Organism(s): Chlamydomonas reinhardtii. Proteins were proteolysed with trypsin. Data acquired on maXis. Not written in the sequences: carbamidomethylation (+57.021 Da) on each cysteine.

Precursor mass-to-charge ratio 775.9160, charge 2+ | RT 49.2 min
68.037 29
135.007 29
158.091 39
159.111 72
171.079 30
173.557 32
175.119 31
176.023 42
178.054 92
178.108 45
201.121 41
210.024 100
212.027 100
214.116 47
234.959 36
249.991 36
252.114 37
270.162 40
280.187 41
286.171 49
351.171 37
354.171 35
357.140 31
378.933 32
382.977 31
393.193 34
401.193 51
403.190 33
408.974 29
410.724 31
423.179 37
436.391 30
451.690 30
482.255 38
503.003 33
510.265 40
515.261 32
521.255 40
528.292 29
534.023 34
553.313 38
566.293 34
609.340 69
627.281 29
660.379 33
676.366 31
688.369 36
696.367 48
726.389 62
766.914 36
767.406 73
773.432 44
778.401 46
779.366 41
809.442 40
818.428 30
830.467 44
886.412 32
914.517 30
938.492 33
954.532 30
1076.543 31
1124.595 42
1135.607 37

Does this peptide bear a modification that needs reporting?
No reportable modification.

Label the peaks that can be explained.
175.119 y1 +R
510.265 y4 +TFS
609.340 y5 +V
696.367 y6 +S
809.442 y7 +I
938.492 y8 +E
286.171 b3 +SVV
158.091 y1-17
1124.595 b11-18
159.111 a2
766.914 parent-18(2+)
767.406 parent-17(2+)

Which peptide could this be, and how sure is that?
SVVNGREISVTFSR
Confidence: confident, 99%
Runners-up: n/a

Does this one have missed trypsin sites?
Cleavage was missed after R6, for a total of 1.